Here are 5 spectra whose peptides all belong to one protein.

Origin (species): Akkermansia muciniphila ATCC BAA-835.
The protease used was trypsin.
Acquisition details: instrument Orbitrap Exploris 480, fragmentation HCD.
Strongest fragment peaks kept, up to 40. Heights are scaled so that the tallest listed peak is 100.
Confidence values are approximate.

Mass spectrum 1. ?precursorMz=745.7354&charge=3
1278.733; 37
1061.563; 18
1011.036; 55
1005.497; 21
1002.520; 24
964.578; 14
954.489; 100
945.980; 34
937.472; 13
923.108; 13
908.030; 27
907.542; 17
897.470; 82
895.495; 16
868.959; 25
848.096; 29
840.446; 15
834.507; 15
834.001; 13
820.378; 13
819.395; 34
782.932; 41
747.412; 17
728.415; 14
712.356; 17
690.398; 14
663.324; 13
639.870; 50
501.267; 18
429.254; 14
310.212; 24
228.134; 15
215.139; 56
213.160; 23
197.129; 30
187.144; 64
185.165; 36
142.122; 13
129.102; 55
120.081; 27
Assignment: LTLNGGDANTPPWLRKPEQK
Match confidence: confident
Not ruled out: none in contention
What each peak is:
1278.733; 37 "y10"
1061.563; 18 "y19^2"
1011.036; 55 "y18^2"
1005.497; 21 "unassigned"
1002.520; 24 "y18-NH3^2"
964.578; 14 "unassigned"
954.489; 100 "y17^2"
945.980; 34 "y17-NH3^2"
937.472; 13 "unassigned"
923.108; 13 "unassigned"
908.030; 27 "unassigned"
907.542; 17 "unassigned"
897.470; 82 "y16^2"
895.495; 16 "unassigned"
868.959; 25 "y15^2"
848.096; 29 "unassigned"
840.446; 15 "y14^2"
834.507; 15 "unassigned"
834.001; 13 "unassigned"
820.378; 13 "unassigned"
819.395; 34 "unassigned"
782.932; 41 "y13^2"
747.412; 17 "y12^2"
728.415; 14 "unassigned"
712.356; 17 "unassigned"
690.398; 14 "y11^2"
663.324; 13 "unassigned"
639.870; 50 "y10^2"
501.267; 18 "y4"
429.254; 14 "unassigned"
310.212; 24 "b3-H2O"
228.134; 15 "LN internal"
215.139; 56 "b2"
213.160; 23 "unassigned"
197.129; 30 "b2-H2O"
187.144; 64 "a2"
185.165; 36 "unassigned"
142.122; 13 "unassigned"
129.102; 55 "y1-H2O"
120.081; 27 "unassigned"

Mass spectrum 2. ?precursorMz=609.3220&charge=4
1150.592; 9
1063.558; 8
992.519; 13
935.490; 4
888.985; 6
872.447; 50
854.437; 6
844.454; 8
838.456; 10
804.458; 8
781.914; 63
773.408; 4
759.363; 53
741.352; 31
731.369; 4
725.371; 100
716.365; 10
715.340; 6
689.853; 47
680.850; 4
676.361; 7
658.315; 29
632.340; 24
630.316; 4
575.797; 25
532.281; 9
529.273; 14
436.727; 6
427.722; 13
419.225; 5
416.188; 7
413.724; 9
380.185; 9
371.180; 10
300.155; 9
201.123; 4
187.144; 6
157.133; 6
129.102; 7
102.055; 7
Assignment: SRGDLETLLADLSAGMKEKTGGGK
Match confidence: confident
Not ruled out: none in contention
What each peak is:
1150.592; 9 "y12"
1063.558; 8 "y11"
992.519; 13 "y10"
935.490; 4 "y9"
888.985; 6 "y18^2"
872.447; 50 "b8"
854.437; 6 "b8-H2O"
844.454; 8 "a8"
838.456; 10 "y17^2"
804.458; 8 "y8"
781.914; 63 "y16^2"
773.408; 4 "unassigned"
759.363; 53 "b7"
741.352; 31 "b7-H2O"
731.369; 4 "a7"
725.371; 100 "y15^2"
716.365; 10 "y15-H2O^2"
715.340; 6 "unassigned"
689.853; 47 "y14^2"
680.850; 4 "y14-H2O^2"
676.361; 7 "y7"
658.315; 29 "b6"
632.340; 24 "y13^2"
630.316; 4 "a6"
575.797; 25 "y12^2"
532.281; 9 "y11^2"
529.273; 14 "b5"
436.727; 6 "b8^2"
427.722; 13 "b8-H2O^2"
419.225; 5 "y5"
416.188; 7 "b4"
413.724; 9 "unassigned"
380.185; 9 "b7^2"
371.180; 10 "b7-H2O^2"
300.155; 9 "LAD internal"
201.123; 4 "LS internal"
187.144; 6 "unassigned"
157.133; 6 "unassigned"
129.102; 7 "y1-H2O"
102.055; 7 "imm(E)"

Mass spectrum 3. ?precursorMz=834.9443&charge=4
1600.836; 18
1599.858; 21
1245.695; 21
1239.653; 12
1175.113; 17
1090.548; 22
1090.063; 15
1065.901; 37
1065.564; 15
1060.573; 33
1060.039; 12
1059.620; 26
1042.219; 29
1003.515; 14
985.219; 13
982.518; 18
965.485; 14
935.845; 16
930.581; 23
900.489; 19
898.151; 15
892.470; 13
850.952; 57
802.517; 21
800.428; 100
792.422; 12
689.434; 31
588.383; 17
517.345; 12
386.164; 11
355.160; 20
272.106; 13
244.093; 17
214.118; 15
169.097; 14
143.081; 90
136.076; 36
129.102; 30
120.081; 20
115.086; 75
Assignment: AAAGDFITLKGISEYVTPEQWEQLTATLRK
Match confidence: confident
Not ruled out: none in contention
What each peak is:
1600.836; 18 "unassigned"
1599.858; 21 "y13"
1245.695; 21 "b13"
1239.653; 12 "unassigned"
1175.113; 17 "y20^2"
1090.548; 22 "unassigned"
1090.063; 15 "y18^2"
1065.901; 37 "y28^3 isotope"
1065.564; 15 "y28^3"
1060.573; 33 "unassigned"
1060.039; 12 "unassigned"
1059.620; 26 "y9"
1042.219; 29 "unassigned"
1003.515; 14 "unassigned"
985.219; 13 "unassigned"
982.518; 18 "b19^2"
965.485; 14 "unassigned"
935.845; 16 "unassigned"
930.581; 23 "y8"
900.489; 19 "y15^2"
898.151; 15 "unassigned"
892.470; 13 "unassigned"
850.952; 57 "y14^2"
802.517; 21 "y7"
800.428; 100 "y13^2"
792.422; 12 "unassigned"
689.434; 31 "y6"
588.383; 17 "y5"
517.345; 12 "y4"
386.164; 11 "b5"
355.160; 20 "PEQ internal"
272.106; 13 "unassigned"
244.093; 17 "AGD internal"
214.118; 15 "b3"
169.097; 14 "unassigned"
143.081; 90 "b2"
136.076; 36 "imm(Y)"
129.102; 30 "y1-H2O"
120.081; 20 "imm(F)"
115.086; 75 "a2"

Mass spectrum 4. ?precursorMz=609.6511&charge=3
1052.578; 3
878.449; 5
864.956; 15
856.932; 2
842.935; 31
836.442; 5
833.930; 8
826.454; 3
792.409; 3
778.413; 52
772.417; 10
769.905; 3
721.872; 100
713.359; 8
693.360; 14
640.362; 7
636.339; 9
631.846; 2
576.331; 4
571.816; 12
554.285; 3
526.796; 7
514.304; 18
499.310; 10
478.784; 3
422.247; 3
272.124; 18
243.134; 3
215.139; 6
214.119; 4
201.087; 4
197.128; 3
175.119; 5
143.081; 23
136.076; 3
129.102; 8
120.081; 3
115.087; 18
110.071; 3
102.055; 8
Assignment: AAELGNEDALANVERVR
Match confidence: confident
Not ruled out: none in contention
What each peak is:
1052.578; 3 "unassigned"
878.449; 5 "y16^2"
864.956; 15 "unassigned"
856.932; 2 "unassigned"
842.935; 31 "y15^2"
836.442; 5 "unassigned"
833.930; 8 "y15-H2O^2"
826.454; 3 "y7-NH3"
792.409; 3 "unassigned"
778.413; 52 "y14^2"
772.417; 10 "unassigned"
769.905; 3 "y14-NH3^2"
721.872; 100 "y13^2"
713.359; 8 "y13-NH3^2"
693.360; 14 "y12^2"
640.362; 7 "unassigned"
636.339; 9 "y11^2"
631.846; 2 "unassigned"
576.331; 4 "unassigned"
571.816; 12 "y10^2"
554.285; 3 "unassigned"
526.796; 7 "unassigned"
514.304; 18 "y9^2"
499.310; 10 "unassigned"
478.784; 3 "y8^2"
422.247; 3 "y7^2"
272.124; 18 "b3"
243.134; 3 "EL internal"
215.139; 6 "EL-CO internal"
214.119; 4 "NV internal"
201.087; 4 "AE internal"
197.128; 3 "unassigned"
175.119; 5 "y1"
143.081; 23 "b2"
136.076; 3 "unassigned"
129.102; 8 "unassigned"
120.081; 3 "unassigned"
115.087; 18 "a2"
110.071; 3 "unassigned"
102.055; 8 "imm(E)"

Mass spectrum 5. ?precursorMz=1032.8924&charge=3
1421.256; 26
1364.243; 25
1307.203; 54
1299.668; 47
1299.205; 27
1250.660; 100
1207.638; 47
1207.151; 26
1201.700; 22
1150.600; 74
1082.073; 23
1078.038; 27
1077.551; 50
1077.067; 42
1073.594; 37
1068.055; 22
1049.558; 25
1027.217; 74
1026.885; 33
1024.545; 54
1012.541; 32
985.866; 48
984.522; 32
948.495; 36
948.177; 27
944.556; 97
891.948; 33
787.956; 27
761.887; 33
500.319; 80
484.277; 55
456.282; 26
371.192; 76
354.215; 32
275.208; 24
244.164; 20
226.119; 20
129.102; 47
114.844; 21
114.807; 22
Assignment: AALDLLSLHDERGMPYLKEPLSFPQKK
Match confidence: confident
Not ruled out: none in contention
What each peak is:
1421.256; 26 "y24^2"
1364.243; 25 "unassigned"
1307.203; 54 "y22^2"
1299.668; 47 "unassigned"
1299.205; 27 "unassigned"
1250.660; 100 "y21^2"
1207.638; 47 "unassigned"
1207.151; 26 "y20^2"
1201.700; 22 "y10"
1150.600; 74 "y19^2"
1082.073; 23 "y18^2"
1078.038; 27 "unassigned"
1077.551; 50 "unassigned"
1077.067; 42 "b19^2"
1073.594; 37 "y9"
1068.055; 22 "b19-H2O^2"
1049.558; 25 "b10"
1027.217; 74 "precursor-NH3^3"
1026.885; 33 "precursor-H2O^3"
1024.545; 54 "y17^2"
1012.541; 32 "b18^2"
985.866; 48 "unassigned"
984.522; 32 "unassigned"
948.495; 36 "b17^2"
948.177; 27 "unassigned"
944.556; 97 "y8"
891.948; 33 "b16^2"
787.956; 27 "y13^2"
761.887; 33 "b14^2"
500.319; 80 "y4"
484.277; 55 "b5"
456.282; 26 "a5"
371.192; 76 "b4"
354.215; 32 "PQK internal"
275.208; 24 "y2"
244.164; 20 "unassigned"
226.119; 20 "PQ internal"
129.102; 47 "y1-H2O"
114.844; 21 "unassigned"
114.807; 22 "unassigned"

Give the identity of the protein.
Sel1 domain protein repeat-containing protein (Amuc_2163, B2UPU2).

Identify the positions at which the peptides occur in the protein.
SRGDLETLLADLSAGMKEKTGGGK (280-303), AALDLLSLHDERGMPYLKEPLSFPQKK (344-370), AAAGDFITLKGISEYVTPEQWEQLTATLRK (471-500), LTLNGGDANTPPWLRKPEQK (644-663), AAELGNEDALANVERVR (896-912).

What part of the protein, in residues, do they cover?
118 of 920 residues (13%).